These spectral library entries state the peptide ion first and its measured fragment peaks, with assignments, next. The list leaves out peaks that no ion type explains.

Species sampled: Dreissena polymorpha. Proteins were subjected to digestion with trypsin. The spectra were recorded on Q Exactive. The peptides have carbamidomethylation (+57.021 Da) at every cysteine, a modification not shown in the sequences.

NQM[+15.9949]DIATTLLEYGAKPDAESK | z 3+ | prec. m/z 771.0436
    226.082 [357] = b2-NH3
    234.145 [532] = y2
    243.109 [334] = b2
    376.153 [128] = M[+15.9949]DI internal
    413.165 [134] = PDAE internal
    434.226 [237] = y4
    505.174 [121] = b4
    646.304 [999] = y6
    774.394 [351] = y7
    811.914 [269] = y15++
    845.438 [137] = y8
    847.435 [296] = y16++
    902.461 [610] = y9
    1065.522 [704] = y10
    1194.559 [584] = y11
    1307.646 [459] = y12
Posterior probability: 99%

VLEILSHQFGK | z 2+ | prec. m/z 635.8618
    101.071 [136] = imm(Q)
    102.055 [268] = imm(E)
    110.072 [645] = imm(H)
    120.081 [534] = imm(F)
    129.102 [926] = y1-H2O
    130.086 [238] = y1-NH3
    147.113 [422] = y1
    173.129 [206] = LS-CO internal
    183.113 [309] = LS-H2O internal
    185.165 [999] = a2
    186.124 [115] = y2-H2O
    201.123 [268] = LS internal
    204.134 [146] = y2
    213.161 [588] = b2
    215.139 [204] = LE-CO internal
    225.098 [88] = SH internal
    243.133 [250] = LE internal
    266.124 [92] = HQ internal
    333.192 [372] = y3-H2O
    342.202 [389] = b3
    351.203 [113] = y3
    353.156 [115] = SHQ internal
    356.218 [98] = LEI internal
    462.235 [117] = y4-NH3
    466.239 [89] = LSHQ internal
    479.262 [110] = y4
    520.781 [90] = y9-H2O++
    616.320 [184] = y5
    703.353 [468] = y6
    816.434 [440] = y7
    929.518 [269] = y8
    1040.544 [78] = y9-H2O
    1058.560 [355] = y9
Posterior probability: 99%